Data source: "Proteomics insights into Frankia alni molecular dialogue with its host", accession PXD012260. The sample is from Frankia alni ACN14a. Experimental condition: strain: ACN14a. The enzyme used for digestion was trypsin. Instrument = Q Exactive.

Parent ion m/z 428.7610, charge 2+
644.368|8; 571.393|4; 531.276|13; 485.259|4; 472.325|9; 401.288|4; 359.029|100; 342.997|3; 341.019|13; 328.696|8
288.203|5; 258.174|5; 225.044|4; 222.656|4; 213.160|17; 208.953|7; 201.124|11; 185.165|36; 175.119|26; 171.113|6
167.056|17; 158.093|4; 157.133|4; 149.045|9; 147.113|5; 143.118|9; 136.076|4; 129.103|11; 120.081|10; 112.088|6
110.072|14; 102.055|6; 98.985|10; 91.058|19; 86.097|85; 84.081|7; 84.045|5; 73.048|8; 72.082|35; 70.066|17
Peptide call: IVIPDTAK
P(correct): 35%
Close rivals: none
Peak identities: immonium P at 70.066 | immonium V at 72.082 | immonium K-17 at 84.081 | immonium L/I at 86.097 | y1-18 at 129.103 | y1 at 147.113 | a2 at 185.165 | y2-17 at 201.124 | b2 at 213.160 | y5 at 531.276 | y6 at 644.368